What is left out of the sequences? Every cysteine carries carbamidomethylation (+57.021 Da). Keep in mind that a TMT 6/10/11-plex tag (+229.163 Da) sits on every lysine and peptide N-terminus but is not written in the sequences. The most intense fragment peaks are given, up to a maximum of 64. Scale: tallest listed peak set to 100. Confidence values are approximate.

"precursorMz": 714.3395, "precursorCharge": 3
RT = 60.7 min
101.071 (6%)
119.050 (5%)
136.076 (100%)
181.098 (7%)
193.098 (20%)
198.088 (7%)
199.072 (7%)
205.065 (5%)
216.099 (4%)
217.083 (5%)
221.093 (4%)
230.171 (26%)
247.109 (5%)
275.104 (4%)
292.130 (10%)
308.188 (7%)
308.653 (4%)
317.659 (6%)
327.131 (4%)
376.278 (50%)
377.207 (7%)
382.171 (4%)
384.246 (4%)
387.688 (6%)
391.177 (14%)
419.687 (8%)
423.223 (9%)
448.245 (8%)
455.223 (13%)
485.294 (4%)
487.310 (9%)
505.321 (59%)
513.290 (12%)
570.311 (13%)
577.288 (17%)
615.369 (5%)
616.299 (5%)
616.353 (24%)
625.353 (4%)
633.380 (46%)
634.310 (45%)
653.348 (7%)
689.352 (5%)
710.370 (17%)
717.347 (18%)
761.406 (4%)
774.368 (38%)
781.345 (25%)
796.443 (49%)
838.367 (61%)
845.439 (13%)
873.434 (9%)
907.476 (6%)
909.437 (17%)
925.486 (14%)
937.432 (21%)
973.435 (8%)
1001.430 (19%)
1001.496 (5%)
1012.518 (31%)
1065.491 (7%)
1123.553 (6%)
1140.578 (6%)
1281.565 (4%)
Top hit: M[Oxidation]AEGM[Oxidation]GYQSEYQEK
Certainty: 0.99
Chemical formula: C85[13C]8H143N19[15N]2O32S2
Theoretical neutral mass: 2139.9859 Da
Bond coverage: 13 of 13
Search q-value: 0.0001
Source protein: SirA family protein (Dhaf_4588, B8FWU1)
Peaks accounted for: y1 = 376.278, y2 = 505.321, y3 = 633.380, y4 = 796.443, y5 = 925.486, y6 = 1012.518, y7 = 1140.578, b1 = 377.207, b2 = 448.245, b3 = 577.288, b4 = 634.310, b5 = 781.345, b6 = 838.367, b7 = 1001.430, y2-H2O = 487.310, y3-H2O = 615.369, y3-NH3 = 616.353, y3-H2O++ = 308.188, y5-H2O = 907.476, y7-NH3 = 1123.553, b2-CH4SO = 384.246, b3-CH4SO = 513.290, b4-CH4SO = 570.311, b4-H2O = 616.299, b5-CH4SO = 717.347, b6-CH4SO = 774.368, b7-CH4SO = 937.432, b8-CH4SO = 1065.491, b10-CH4SO = 1281.565, a7 = 973.435, GY-CO internal = 193.098, QS-H2O internal = 198.088, SE-H2O internal = 199.072, GM[Oxidation] internal = 205.065, QS internal = 216.099, SE internal = 217.083, GY internal = 221.093, YQ internal = 292.130, Imm-Q = 101.071, Imm-Y = 136.076, whole tag = 230.171

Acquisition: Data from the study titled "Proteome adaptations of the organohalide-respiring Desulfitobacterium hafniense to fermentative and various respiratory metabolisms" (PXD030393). The sample derives from Desulfitobacterium hafniense DCB-2. Sample details: strain: DCB-2; material: cells; extract: OFF-Gel peptide fraction; fraction: 01. Proteolysis: trypsin. The fragmentation method was HCD, and the measurements were made on Orbitrap Fusion Lumos.